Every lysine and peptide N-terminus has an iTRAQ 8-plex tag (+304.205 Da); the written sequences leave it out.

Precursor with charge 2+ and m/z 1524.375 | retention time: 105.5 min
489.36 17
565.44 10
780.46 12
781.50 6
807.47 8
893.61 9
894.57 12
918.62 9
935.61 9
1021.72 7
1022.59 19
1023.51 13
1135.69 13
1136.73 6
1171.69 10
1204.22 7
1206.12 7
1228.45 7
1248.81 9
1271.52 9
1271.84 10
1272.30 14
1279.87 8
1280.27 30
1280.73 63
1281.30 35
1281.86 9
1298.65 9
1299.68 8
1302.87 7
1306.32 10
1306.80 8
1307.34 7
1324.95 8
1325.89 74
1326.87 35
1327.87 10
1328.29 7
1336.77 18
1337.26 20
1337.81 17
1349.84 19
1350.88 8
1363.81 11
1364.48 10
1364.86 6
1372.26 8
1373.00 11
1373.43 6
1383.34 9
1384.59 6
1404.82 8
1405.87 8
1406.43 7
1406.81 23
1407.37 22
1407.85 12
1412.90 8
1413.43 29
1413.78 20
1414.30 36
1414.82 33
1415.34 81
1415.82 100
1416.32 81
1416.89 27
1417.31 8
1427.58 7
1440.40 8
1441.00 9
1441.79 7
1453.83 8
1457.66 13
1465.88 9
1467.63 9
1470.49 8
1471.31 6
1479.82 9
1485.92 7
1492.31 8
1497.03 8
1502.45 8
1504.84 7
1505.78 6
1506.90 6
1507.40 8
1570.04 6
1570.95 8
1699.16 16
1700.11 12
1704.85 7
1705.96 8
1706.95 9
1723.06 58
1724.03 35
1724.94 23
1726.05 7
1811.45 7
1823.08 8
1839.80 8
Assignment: ALPGHLKPFETLLSQNQGGK, 0.99
Molecular formula: C117[13C]21H227N36[15N]3O37
Theoretical neutral mass: 3046.7696 Da
Cleavages seen: 13 of 19
Source protein: Glutathione S-transferase P (Gstp1, P04906)
What each peak is:
1325.89,b7
1280.73,y18++
1723.06,y13
1326.87,b7 isotope
1724.03,y13 isotope
1022.59,y7
1349.84,y10
1336.77,y19++
489.36,b2
1699.16,b10
1023.51,y7 isotope
1135.69,y8
780.46,b5
1700.11,b10 isotope
565.44,y3
893.61,b6
1706.95,y13-NH3 isotope
1248.81,y9
918.62,y6-NH3
935.61,y6
1405.87,b8-NH3
1705.96,y13-NH3
1350.88,y10 isotope
1404.82,b8-H2O
807.47,y5
781.50,b5 isotope
1570.04,b9
1136.73,y8 isotope

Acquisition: The sample derives from Rattus norvegicus. Conditions of this sample: strain: Sprague Dawley; material: primary neonatal cardiomyocytes; treatment: anti-Flag immunoprecipitation; medium: DMEM/F12 with 10% fetal bovine serum; mixed conditions: 3 Flag-MEF2A transfected and 3 non-transfected control IPs. Digestion enzyme: trypsin. Setup: Orbitrap Fusion, CID. MS2 resolution: low (0.5 m/z tolerance).